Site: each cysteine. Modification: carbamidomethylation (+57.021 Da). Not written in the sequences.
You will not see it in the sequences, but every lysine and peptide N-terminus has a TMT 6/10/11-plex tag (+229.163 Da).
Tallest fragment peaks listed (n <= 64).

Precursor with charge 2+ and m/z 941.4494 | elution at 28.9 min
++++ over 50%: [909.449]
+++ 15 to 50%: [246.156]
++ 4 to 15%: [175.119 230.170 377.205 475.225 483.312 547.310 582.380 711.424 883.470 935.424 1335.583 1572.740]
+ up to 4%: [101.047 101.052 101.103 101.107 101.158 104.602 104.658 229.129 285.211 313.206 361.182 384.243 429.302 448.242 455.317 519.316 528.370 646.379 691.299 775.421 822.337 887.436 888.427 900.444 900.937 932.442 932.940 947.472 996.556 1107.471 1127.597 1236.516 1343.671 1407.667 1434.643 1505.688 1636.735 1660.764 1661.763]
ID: M[Oxidation]AVVEGDLMTDNDAR, 0.99
Modifications: oxidation on M1; Precursor error: +1.7 ppm; Share of listed intensity explained: 88%; Protein's organism: Oceanidesulfovibrio marinus; Measured neutral mass: 1880.884 Da
Peaks accounted for:
y(1) +R: 175.119
y(2) +A: 246.156
y(3) +D: 361.182
y(4) +N: 475.225
y(6) +TD: 691.299
y(7) +M: 822.337
y(8) +L: 935.424
y(10) +GD: 1107.471
y(11) +E: 1236.516
y(12) +V: 1335.583
y(13) +V: 1434.643
y(14) +A: 1505.688
b(1) +M[Oxidation]: 377.205
b(2) +A: 448.242
b(3) +V: 547.310
b(4) +V: 646.379
b(5) +E: 775.421
b(7) +GD: 947.472
b(11): 1407.667
b(13) +ND: 1636.735
y(2)-NH3: 229.129
b(2)-CH4SO: 384.243
b(3)-CH4SO: 483.312
b(4)-CH4SO: 582.380
b(5)-CH4SO: 711.424
b(7)-CH4SO: 883.470
b(8)-CH4SO: 996.556
b(9)-CH4SO: 1127.597
b(11)-CH4SO: 1343.671
b(13)-CH4SO: 1572.740
a(3): 519.316
parent-CH4SO++: 909.449
parent-H2O++: 932.442
parent-NH3++: 932.940
intact tag: 230.170

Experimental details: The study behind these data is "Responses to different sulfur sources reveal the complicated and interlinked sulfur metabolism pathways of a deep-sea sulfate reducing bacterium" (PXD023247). The biological source of the sample is Oceanidesulfovibrio marinus. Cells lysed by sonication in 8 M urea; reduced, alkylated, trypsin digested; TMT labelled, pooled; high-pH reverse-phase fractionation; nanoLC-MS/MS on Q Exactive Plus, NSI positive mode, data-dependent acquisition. Sample conditions: run type: fraction series; strain: CS1; material: cells. Digested with trypsin. Fragment spectra were generated by HCD and measured on Q Exactive Plus.